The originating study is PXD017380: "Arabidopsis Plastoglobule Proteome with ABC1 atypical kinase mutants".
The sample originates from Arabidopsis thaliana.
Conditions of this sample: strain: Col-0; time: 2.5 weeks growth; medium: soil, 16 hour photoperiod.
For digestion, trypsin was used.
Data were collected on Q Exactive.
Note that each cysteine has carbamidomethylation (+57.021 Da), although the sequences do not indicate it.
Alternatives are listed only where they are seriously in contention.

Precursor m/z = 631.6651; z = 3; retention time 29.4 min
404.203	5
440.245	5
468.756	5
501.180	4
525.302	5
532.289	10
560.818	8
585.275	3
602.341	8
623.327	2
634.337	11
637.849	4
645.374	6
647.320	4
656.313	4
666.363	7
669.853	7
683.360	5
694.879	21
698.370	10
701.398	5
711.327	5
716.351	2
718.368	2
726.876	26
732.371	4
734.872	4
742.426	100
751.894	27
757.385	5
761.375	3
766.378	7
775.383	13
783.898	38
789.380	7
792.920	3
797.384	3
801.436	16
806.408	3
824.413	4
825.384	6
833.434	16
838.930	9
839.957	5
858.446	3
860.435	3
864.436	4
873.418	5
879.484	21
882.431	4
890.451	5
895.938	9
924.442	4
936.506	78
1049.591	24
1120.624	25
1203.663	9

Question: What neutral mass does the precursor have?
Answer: It comes to 1891.973 Da, via (m/z − 1.00728) × 3.

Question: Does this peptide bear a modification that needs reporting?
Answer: Yes. On the peptide: oxidation on M8.

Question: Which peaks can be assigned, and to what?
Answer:
440.245,y9++
468.756,y10++
525.302,y11++
532.289,y6
560.818,y12++
634.337,y13++
645.374,y7
666.363,y15-CH4SO++
669.853,y14++
694.879,y16-CH4SO++
698.370,y15++
718.368,y16-NH3++
726.876,y16++
742.426,y8
751.894,y17-CH4SO++
775.383,y17-NH3++
783.898,y17++
801.436,y18-CH4SO++
833.434,y18++
879.484,y9
890.451,y19++
936.506,y10
1049.591,y11
1120.624,y12
1203.663,y13-CH4SO

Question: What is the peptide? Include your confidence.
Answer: {"INVNGGAM[Oxidation]AIGHPLGATGAR": "99%"}

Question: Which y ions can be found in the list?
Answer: y6, y7, y8, y9, y10, y11, y12, y13, y14, y15, y16, y17, y18 and y19.